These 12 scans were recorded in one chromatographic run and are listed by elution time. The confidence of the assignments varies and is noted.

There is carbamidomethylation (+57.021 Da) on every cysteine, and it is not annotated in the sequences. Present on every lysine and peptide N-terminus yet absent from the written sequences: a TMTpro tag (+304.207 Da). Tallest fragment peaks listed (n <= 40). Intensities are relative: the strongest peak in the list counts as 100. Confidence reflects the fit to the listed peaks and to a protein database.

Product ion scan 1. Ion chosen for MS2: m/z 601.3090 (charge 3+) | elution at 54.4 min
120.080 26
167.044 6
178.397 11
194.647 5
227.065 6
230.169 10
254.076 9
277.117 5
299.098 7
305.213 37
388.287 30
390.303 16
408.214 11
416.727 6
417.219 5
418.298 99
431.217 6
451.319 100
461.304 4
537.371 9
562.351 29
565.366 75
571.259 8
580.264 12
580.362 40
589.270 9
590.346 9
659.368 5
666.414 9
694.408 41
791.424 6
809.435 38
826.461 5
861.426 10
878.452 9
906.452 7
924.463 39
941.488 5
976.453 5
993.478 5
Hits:
  LFEDDDS(-h2o)NEK - 25%
  LFEDDDSNE(-h2o)K - 15%
  none of these - 60%
The peaks do not settle the modification site.
Fragment matches, taking the likeliest candidate: 451.319 y1, 580.362 y2, 878.452 y5, 993.478 y6, 418.298 b1, 565.366 b2, 694.408 b3, 809.435 b4, 924.463 b5, 562.351 y2-18, 861.426 y5-17, 431.217 y5-17^2, 976.453 y6-17, 791.424 b4-18, 906.452 b5-18, 390.303 a1, 537.371 a2, 666.414 a3, 277.117 int(FE), 299.098 int(DS(-h2o)N), 120.080 Imm-F, 305.213 whole tag

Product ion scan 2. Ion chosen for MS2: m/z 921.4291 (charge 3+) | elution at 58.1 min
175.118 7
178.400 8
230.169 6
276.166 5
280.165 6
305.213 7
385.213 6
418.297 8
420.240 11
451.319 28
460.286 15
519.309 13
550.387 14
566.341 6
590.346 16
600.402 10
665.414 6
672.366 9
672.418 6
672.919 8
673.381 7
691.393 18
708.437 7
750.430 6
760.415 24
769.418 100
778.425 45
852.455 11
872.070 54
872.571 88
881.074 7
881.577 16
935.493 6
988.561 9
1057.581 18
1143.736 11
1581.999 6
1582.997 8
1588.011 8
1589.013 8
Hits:
  DVATSPIS(ph)PTENNTT(ph)PPDALTR with an M+1 precursor - 85%
  none of these - 15%
Cleavages seen: 11 of 21
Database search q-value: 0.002
Fragment matches: 175.118 y1, 276.166 y2, 460.286 y4, 672.366 y6, 769.418 y7, 385.213 y7^2, 420.240 b1, 519.309 b2, 590.346 b3, 691.393 b4, 778.425 b5, 988.561 b7, 852.455 y8-98, 673.381 b4-18, 760.415 b5-18, 1057.581 b8-98, 750.430 a5, 305.213 whole tag

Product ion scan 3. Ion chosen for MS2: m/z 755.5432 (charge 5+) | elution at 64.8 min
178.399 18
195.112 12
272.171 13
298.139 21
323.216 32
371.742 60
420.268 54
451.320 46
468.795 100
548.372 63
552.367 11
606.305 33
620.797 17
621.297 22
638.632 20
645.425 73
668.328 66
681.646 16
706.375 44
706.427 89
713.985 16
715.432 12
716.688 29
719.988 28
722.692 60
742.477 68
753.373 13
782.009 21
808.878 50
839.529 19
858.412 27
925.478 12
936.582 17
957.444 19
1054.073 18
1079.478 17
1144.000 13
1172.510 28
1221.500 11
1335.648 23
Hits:
  ADDFPVRDDPS(ph)DVT(ph)DEDEGPAEPPPPPK with an M+1 precursor - 90%
Cleavages seen: 9 of 27
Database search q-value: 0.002
Fragment matches: 451.320 y1, 548.372 y2, 645.425 y3, 323.216 y3^2, 742.477 y4, 371.742 y4^2, 839.529 y5, 420.268 y5^2, 936.582 y6, 468.795 y6^2, 606.305 b3, 753.373 b4, 1335.648 b9, 668.328 b9^2, 808.878 b12-98^2, 858.412 b13-98^2, 1221.500 b19-98^2, 195.112 int(PP), 298.139 int(PAE)

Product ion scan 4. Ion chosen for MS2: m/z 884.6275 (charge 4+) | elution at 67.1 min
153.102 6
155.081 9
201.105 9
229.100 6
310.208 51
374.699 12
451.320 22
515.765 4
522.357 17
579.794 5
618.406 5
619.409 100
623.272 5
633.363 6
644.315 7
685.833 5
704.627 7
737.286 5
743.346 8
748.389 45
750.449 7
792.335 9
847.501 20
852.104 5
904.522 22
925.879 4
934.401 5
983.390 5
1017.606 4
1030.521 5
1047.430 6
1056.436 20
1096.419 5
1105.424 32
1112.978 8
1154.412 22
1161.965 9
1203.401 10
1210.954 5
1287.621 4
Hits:
  GRDDPGQQET(ph)DS(ph)S(ph)EDEDIIGPMPAK - 99%
Cleavages seen: 14 of 24
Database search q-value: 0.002
Fragment matches: 451.320 y1, 522.357 y2, 619.409 y3, 310.208 y3^2, 750.449 y4, 847.501 y5, 904.522 y6, 1017.606 y7, 633.363 b3, 748.389 b4, 374.699 b4^2, 1030.521 b7, 515.765 b7^2, 579.794 b8^2, 1287.621 b9, 644.315 b9^2, 792.335 b11^2, 1203.401 b17^2, 685.833 b10-98^2, 743.346 b11-98^2, 1154.412 b17-98^2, 1210.954 b18-98^2, 155.081 int(PG), 201.105 int(PM-28), 229.100 int(PM)

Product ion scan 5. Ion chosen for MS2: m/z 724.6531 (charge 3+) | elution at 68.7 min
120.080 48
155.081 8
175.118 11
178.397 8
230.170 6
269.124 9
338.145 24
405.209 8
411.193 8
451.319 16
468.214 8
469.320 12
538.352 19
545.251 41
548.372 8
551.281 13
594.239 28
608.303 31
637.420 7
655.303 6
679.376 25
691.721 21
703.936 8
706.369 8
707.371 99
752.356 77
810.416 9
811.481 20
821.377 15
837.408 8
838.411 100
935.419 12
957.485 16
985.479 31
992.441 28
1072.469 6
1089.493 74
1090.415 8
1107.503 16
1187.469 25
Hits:
  MN(deam)GVMFPGNS(ph)PSYTER - 90%
Cleavages seen: 10 of 15
Fragment matches: 175.118 y1, 405.209 y3, 655.303 y5, 752.356 y6, 1090.415 y9, 1187.469 y10, 594.239 y10^2, 551.281 b2, 608.303 b3, 707.371 b4, 838.411 b5, 985.479 b6, 411.193 y7-98^2, 935.419 y8-98, 468.214 y8-98^2, 992.441 y9-98, 1089.493 y10-98, 545.251 y10-98^2, 821.377 b5-17, 679.376 a4, 810.416 a5, 957.485 a6, 155.081 int(PG), 269.124 int(PGN), 120.080 Imm-F

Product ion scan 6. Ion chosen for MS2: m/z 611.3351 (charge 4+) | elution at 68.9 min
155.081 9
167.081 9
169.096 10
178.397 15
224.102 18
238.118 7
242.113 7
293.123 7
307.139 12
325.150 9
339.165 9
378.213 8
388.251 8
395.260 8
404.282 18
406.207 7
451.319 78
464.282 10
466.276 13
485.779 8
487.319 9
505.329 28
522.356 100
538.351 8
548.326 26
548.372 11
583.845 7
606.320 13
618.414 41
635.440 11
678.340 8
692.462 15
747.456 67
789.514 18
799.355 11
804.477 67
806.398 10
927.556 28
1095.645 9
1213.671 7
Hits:
  VTLEGPSATAPASS(ph)PGLAK - 60%
  VTLEGPS(ph)ATAPASSPGLAK - 25%
  VTLEGPSATAPAS(ph)SPGLAK - 15%
The peaks do not settle the modification site.
Fragment matches, taking the likeliest candidate: 451.319 y1, 522.356 y2, 635.440 y3, 692.462 y4, 789.514 y5, 395.260 y5^2, 606.320 y9^2, 404.282 b1, 505.329 b2, 618.414 b3, 747.456 b4, 804.477 b5, 487.319 b2-18, 1213.671 b10-18, 155.081 int(GP), 169.096 int(AP), 224.102 int(GPS-18), 242.113 int(GPS)

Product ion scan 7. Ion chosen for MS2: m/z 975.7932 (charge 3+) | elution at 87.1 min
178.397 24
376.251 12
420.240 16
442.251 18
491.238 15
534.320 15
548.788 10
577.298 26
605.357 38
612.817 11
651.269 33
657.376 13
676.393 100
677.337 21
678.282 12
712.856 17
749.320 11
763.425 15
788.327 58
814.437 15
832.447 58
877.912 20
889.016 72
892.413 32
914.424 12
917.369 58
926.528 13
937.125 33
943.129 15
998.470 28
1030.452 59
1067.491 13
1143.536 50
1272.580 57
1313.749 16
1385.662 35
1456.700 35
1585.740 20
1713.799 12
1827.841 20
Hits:
  ASAAASS(ph)PAGGGAEALELLEHCGVCR - 99%
Cleavages seen: 18 of 25
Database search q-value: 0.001
Fragment matches: 491.238 y4, 651.269 y5, 788.327 y6, 917.369 y7, 1030.452 y8, 1143.536 y9, 1272.580 y10, 1385.662 y11, 1456.700 y12, 1585.740 y13, 1713.799 y15, 1827.841 y17, 914.424 y17^2, 998.470 y19^2, 376.251 b1, 534.320 b3, 605.357 b4, 676.393 b5, 763.425 b6, 832.447 b7-98, 943.129 parent-98^3

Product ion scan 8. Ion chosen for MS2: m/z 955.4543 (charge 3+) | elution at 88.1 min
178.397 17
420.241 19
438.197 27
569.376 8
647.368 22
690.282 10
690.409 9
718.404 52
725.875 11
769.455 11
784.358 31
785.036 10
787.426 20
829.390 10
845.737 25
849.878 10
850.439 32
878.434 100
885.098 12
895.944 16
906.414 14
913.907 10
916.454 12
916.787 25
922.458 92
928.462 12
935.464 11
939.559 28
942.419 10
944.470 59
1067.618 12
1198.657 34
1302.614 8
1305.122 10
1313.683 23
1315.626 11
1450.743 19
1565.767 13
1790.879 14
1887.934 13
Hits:
  DLGGACPPQDHDMQGLAERIS(ph)VL with an M+1 precursor - 99%
Cleavages seen: 9 of 22
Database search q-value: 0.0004
Fragment matches: 420.241 b1, 647.368 b4, 718.404 b5, 878.434 b6, 1315.626 b10, 784.358 b12^2, 849.878 b13^2, 913.907 b14^2, 942.419 b15^2, 569.376 y5-98, 769.455 y7-98, 939.559 y9-98, 1067.618 y10-98, 1198.657 y11-98, 1313.683 y12-98, 1450.743 y13-98, 725.875 y13-98^2, 1565.767 y14-98, 1790.879 y16-98, 895.944 y16-98^2, 1887.934 y17-98, 944.470 y17-98^2, 690.409 a5, 850.439 a6, 922.458 parent-98^3, 438.197 int(PPQD), 690.282 int(PPQDHD)

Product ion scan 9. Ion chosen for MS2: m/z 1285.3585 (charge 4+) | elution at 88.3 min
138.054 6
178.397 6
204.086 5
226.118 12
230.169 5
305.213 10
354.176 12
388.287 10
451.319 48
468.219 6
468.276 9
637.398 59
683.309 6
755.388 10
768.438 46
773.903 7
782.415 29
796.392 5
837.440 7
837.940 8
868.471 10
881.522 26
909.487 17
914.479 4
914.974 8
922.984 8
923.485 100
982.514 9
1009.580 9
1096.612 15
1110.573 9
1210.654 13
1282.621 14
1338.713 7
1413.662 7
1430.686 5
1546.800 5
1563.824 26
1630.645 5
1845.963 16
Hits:
  YGTELNQGDMKPPSYDS(ph)DEGNETEVQPQQNSQLMWK with an M+2 precursor - 35%
  YGTELNQGDMKPPS(ph)YDSDEGNETEVQPQQNSQLMWK with an M+2 precursor - 35%
  YGTELNQGDMKPPSYDSDEGNET(ph)EVQPQQNSQLMWK with an M+2 precursor - 15%
  none of these - 15%
The peaks do not settle the modification site.
Fragment matches, taking the likeliest candidate: 451.319 y1, 637.398 y2, 768.438 y3, 881.522 y4, 1009.580 y5, 1096.612 y6, 1210.654 y7, 1338.713 y8, 1563.824 y10, 782.415 y10^2, 468.276 b1, 755.388 b4, 868.471 b5, 982.514 b6, 1110.573 b7, 1282.621 b9, 1413.662 b10, 1845.963 b11, 923.485 b11^2, 1546.800 y10-17, 773.903 y10-17^2, 837.440 y11-18^2, 914.479 b11-18^2, 914.974 b11-17^2, 226.118 int(QP), 354.176 int(QPQ), 468.219 int(PQQN), 683.309 int(PQQNSQ), 305.213 whole tag, 837.940 y11-18^2+i

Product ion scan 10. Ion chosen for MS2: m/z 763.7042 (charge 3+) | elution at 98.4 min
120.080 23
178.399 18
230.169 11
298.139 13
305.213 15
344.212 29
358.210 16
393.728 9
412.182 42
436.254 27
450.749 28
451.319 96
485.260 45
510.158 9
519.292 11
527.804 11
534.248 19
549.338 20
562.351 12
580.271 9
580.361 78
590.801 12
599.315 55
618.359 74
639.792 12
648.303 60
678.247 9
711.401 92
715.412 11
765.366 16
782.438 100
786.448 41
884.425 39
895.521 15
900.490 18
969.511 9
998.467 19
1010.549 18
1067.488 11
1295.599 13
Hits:
  MLS(ph)PANS(ph)LDIAMEK with an M+1 precursor - 99%
Cleavages seen: 10 of 13
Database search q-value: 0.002
Fragment matches: 451.319 y1, 580.361 y2, 711.401 y3, 782.438 y4, 895.521 y5, 1010.549 y6, 436.254 b1, 549.338 b2, 884.425 b5, 998.467 b6, 562.351 y2-18, 618.359 b3-98, 715.412 b4-98, 786.448 b5-98, 900.490 b6-98, 1067.488 b7-98, 1295.599 b9-98, 510.158 int(NS(ph)LD), 678.247 int(PANS(ph)LD), 305.213 whole tag

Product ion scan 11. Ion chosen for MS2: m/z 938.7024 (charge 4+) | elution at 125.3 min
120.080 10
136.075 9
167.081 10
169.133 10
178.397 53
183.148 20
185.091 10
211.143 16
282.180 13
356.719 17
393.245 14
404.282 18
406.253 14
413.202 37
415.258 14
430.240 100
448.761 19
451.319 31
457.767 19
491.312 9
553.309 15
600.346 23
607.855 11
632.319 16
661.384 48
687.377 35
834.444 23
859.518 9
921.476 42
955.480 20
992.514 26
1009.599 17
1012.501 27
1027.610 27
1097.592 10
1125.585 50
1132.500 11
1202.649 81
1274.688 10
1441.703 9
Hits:
  VSTS(ph)PVGLPSIDPSGSS(ph)PSSSSAPLASFSGIPGTR with an M+1 precursor - 30%
  VSTS(ph)PVGLPSIDPSGSSPSSSS(ph)APLASFSGIPGTR with an M+1 precursor - 5%
  VSTS(ph)PVGLPSIDPS(ph)GSSPSSSSAPLASFSGIPGTR with an M+1 precursor - 5%
  VSTS(ph)PVGLPSIDPSGS(ph)SPSSSSAPLASFSGIPGTR with an M+1 precursor - 5%
  none of these - 55%
The peaks do not settle the modification site.
Fragment matches, taking the likeliest candidate: 430.240 y4, 600.346 y6, 687.377 y7, 834.444 y8, 921.476 y9, 992.514 y10, 1202.649 y12, 404.282 b1, 491.312 b2, 955.480 b6, 1012.501 b7, 1125.585 b8, 661.384 b4-98, 1027.610 b8-98, 1097.592 a8, 167.081 int(PS-18), 183.148 int(LP-28), 185.091 int(PS), 211.143 int(LP), 282.180 int(APL), 413.202 int(PSID), 120.080 Imm-F

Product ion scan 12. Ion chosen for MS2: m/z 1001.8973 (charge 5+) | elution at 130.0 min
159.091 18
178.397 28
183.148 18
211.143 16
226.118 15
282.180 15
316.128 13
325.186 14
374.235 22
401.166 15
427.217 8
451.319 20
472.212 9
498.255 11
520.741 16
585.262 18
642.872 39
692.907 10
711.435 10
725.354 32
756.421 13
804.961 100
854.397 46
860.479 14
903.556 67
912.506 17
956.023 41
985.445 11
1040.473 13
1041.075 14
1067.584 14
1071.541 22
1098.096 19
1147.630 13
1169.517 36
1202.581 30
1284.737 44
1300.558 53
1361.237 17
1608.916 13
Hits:
  S(ph)PGVEWEMPLATDSPTSDPTEVVNGISSQPQVPFHPNLQK with an M+1 precursor - 75%
  S(ph)PGVEWEMPLATDSPTSDPTEVVN(deam)GISSQPQVPFHPNLQK - 15%
A deamidated peptide is hard to tell from a heavier isotope of the unmodified one.
Fragment matches, taking the likeliest candidate: 451.319 y1, 903.556 y5, 1284.737 y8, 642.872 y8^2, 1608.916 y11, 804.961 y11^2, 912.506 y13^2, 956.023 y14^2, 1041.075 y16^2, 1098.096 y17^2, 1147.630 y18^2, 472.212 b1, 725.354 b4, 854.397 b5, 1040.473 b6, 1169.517 b7, 1300.558 b8, 860.479 y12-17^2, 756.421 b5-98, 1071.541 b7-98, 1202.581 b8-98, 183.148 int(PL-28), 211.143 int(PL), 226.118 int(QP), 282.180 int(PLA), 316.128 int(EW), 325.186 int(PQV), 401.166 int(TDSP), 427.217 int(PTEV), 498.255 int(PLATD), 159.091 Imm-W

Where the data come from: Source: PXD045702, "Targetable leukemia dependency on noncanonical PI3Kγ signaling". Sample organism: Homo sapiens. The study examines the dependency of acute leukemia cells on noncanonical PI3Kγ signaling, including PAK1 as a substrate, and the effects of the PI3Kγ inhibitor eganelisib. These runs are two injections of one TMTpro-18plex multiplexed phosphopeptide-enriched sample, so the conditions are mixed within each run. Sample details: extract: phosphopeptide enrichment (Fe-NTA). The protein sample was treated with trypsin for digestion. Note that the data were acquired on Orbitrap Fusion Lumos with HCD fragmentation.